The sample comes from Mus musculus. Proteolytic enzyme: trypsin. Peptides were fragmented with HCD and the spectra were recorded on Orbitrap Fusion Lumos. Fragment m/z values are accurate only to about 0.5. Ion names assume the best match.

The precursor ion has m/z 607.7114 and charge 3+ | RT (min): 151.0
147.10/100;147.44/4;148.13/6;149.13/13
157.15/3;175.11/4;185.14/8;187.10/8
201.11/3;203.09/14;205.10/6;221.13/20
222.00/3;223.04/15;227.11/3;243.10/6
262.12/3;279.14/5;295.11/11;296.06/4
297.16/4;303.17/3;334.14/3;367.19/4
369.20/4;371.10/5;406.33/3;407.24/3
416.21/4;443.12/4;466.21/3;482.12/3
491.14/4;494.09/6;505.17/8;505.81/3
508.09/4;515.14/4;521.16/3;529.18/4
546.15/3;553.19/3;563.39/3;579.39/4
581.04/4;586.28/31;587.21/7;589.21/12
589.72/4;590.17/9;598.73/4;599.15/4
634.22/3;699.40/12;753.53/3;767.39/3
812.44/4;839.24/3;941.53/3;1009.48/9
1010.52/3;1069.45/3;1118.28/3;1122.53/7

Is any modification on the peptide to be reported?
Nope.

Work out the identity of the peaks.
175.11 y1 +R | 303.17 y2 +Q | 416.21 y3 +I | 529.18 y4 +L | 586.28 y5 +G | 699.40 y6 +L | 812.44 y7 +I | 941.53 y8 +E | 371.10 b3 +IKE | 767.39 b7 | 1009.48 b9 +LE | 505.17 b9(2+) | 1122.53 b10 +I | 587.21 y5 iso1 | 1010.52 b9 iso1

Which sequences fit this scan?
IKEPLSVLEILGLIQR (0.99)

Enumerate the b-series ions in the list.
b3, b7, b9 and b10.

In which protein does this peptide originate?
Exocyst complex component 3-like 2 (Exoc3l2, D3YUP5), residues 168 to 183.

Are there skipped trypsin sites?
The missed-cleavage count is 1, with no cut after K2.